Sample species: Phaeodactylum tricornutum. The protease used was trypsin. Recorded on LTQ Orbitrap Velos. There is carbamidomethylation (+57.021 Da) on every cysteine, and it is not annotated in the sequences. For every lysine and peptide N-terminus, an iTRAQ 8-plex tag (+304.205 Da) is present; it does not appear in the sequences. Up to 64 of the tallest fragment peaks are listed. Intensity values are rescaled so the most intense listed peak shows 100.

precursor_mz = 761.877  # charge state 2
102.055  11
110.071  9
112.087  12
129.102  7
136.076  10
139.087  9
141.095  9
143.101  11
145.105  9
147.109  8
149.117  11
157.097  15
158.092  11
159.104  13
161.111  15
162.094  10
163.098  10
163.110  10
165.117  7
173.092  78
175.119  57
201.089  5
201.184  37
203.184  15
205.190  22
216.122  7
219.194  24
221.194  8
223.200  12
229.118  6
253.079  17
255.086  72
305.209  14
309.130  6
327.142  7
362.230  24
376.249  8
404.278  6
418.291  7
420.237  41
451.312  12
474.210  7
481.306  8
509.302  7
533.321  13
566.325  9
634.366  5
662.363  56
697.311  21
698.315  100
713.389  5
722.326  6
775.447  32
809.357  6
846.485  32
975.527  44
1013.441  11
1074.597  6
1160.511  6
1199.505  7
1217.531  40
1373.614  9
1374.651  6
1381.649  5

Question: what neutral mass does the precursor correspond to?
1521.739 Da = 2 × (m/z − 1.00728).

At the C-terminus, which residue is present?
Glycine (G).

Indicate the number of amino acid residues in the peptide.
Peptide length = 11 residues.

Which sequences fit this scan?
DIELAEVEM(ox)PG - 0.99

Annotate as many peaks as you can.
  173.092 y2+
  420.237 b1+
  533.321 b2+
  662.363 b3+
  775.447 b4+
  846.485 b5+
  975.527 b6+
  1074.597 b7+
  634.366 a3+
  102.055 Imm-E
  305.209 cleaved tag

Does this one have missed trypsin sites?
No, none.

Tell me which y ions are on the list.
y2.

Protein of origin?
Adenosylhomocysteinase (PHATRDRAFT_18319, B7FT14), residues 20 to 30.